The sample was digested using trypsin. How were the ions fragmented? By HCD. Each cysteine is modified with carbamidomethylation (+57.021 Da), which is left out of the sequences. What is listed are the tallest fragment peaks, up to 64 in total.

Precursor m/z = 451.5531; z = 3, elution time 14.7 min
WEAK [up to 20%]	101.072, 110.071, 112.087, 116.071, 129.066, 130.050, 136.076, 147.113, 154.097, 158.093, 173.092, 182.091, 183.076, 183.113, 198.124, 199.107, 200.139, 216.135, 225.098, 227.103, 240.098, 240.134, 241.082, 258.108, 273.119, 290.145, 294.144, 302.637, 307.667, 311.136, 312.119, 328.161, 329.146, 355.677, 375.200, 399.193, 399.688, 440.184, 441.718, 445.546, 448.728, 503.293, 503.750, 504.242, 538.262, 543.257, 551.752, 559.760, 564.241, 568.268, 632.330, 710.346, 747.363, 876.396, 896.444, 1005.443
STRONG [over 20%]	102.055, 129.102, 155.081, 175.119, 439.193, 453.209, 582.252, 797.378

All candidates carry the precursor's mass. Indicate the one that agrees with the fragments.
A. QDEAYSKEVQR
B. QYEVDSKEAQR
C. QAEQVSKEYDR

Option C: QAEQVSKEYDR. Number of matched b and y ions: 1 for A, 1 for B and 11 for C.

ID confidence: 98%
Fragment matches: 101.07 = a1, 102.06 = immonium E, 112.09 = immonium R-NH3, 136.08 = immonium Y, 158.09 = y1-NH3, 175.12 = y1, 182.09 = b2-H2O, 183.08 = b2-NH3, 198.12 = int. SK-H2O, 216.14 = int. SK, 240.10 = int. EQ-H2O, 258.11 = int. EQ, 273.12 = y2-NH3, 290.15 = y2, 311.14 = b3-H2O, 312.12 = b3-NH3, 329.15 = b3, 355.68 = y5²⁺, 399.19 = y6²⁺, 439.19 = b4-H2O, 441.72 = b8-H2O²⁺, 445.55 = prec-H2O³⁺, 448.73 = y7²⁺, 453.21 = y3, 503.75 = y8-H2O²⁺, 504.24 = y8-NH3²⁺, 538.26 = b5-H2O, 564.24 = y4-H2O, 568.27 = y9-H2O²⁺, 582.25 = y4, 710.35 = y5, 797.38 = y6, 896.44 = y7